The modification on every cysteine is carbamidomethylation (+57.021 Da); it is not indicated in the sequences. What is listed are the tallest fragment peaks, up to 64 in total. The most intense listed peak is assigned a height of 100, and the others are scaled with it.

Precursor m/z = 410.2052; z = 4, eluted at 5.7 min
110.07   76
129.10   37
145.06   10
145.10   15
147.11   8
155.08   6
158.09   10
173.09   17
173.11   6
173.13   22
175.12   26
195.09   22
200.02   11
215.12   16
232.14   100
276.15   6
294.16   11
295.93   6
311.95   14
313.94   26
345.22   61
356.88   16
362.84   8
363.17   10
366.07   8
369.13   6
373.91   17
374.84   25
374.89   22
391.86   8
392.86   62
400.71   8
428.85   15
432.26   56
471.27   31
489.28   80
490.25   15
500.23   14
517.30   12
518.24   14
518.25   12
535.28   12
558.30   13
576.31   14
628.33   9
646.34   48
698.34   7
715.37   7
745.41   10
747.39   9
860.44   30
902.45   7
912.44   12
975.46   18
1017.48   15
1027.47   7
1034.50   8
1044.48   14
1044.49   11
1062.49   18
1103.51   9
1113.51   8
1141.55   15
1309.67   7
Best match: HGVSHKVDDSSGSIGR
Confidence in the match: firm, 99%
Also possible: -
Monoisotopic mass: 1636.7917 Da
Intensity explained: 59%
Backbone bonds with an ion: 13 of 15
Protein's organism: Homo sapiens
Stretches of unproven order: H1-G2, S4-H5
Explained peaks: {"y2": 232.14, "y5": 489.28, "Imm-H": 110.07, "y3": 345.22, "y4": 432.26, "b6": 646.34, "y5-H2O": 471.27, "b8": 860.44, "y1": 175.12, "b2": 195.09, "b10": 1062.49, "b9": 975.46, "y2-NH3": 215.12, "a5": 490.25, "b10-H2O": 1044.48, "b5-H2O": 500.23, "y6": 576.31, "y6-H2O": 558.30, "b5": 518.25, "b3": 294.16, "y1-NH3": 158.09, "b7": 745.41, "b4-H2O": 363.17, "int. SG": 145.06, "b6-H2O": 628.33, "a10": 1034.50, "y3++": 173.11, "b3-H2O": 276.15}

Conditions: The sample was sourced from Homo sapiens. The study asks which proteins glioblastoma cells secrete under hypoxia in a PERK-dependent way. Conditioned serum-free media from LN308 cells were collected after 72 h under hypoxia or normoxia, with or without the PERK inhibitor GSK2606414, and analysed by label-free shotgun proteomics. Sample details: strain: LN308 glioblastoma cell line; material: conditioned medium (secretome); medium: serum-free DMEM; extract: ethanol-precipitated proteins, tryptic digest. The peptides result from digestion with trypsin. These spectra were measured on Q Exactive.